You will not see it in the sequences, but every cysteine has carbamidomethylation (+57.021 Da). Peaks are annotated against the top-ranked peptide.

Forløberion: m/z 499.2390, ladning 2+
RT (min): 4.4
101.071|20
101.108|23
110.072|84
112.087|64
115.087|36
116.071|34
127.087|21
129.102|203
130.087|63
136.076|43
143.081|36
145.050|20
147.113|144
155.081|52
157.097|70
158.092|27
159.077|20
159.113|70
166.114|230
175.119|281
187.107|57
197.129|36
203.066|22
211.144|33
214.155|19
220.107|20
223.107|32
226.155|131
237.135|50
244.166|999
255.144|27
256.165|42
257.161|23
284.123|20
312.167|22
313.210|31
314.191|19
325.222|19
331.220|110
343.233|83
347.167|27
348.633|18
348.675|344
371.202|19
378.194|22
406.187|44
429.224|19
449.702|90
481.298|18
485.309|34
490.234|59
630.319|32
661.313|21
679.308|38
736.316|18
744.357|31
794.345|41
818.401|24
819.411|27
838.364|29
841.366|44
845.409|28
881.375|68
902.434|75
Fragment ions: 112.09 imm R-NH3; 136.08 imm Y; 158.09 y1-NH3; 159.11 a2; 175.12 y1; 187.11 b2; 284.12 b3-H2O; 313.21 y2-H2O; 314.19 y2-NH3; 331.22 y2; 348.68 y5++; 406.19 y6++; 429.22 y3-NH3; 449.70 y7++; 490.23 parent-H2O++; 679.31 y5-NH3; 794.35 y6-NH3; 881.38 y7-NH3
Proposed sequence: VSDSYDRR (0.99)
Molecular formula: C40H64N14O16; Cleavages seen: 5 of 7; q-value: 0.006; Order not shown by the fragments: S4-D6

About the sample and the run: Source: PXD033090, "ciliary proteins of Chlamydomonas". Origin (species): Chlamydomonas reinhardtii. The study asks how different transition zone proteins control the protein composition of cilia in Chlamydomonas reinhardtii. Cilia were isolated from wild type and three transition zone mutants (tctn1, cep290, nphp4) and profiled by label-free proteomics. Recorded for this sample: strain: 21gr (CC-1690, mt+); genotype: wild type; material: cilia. Peptides were produced with trypsin as the protease. Fragmentation by HCD; spectra measured on Q Exactive HF.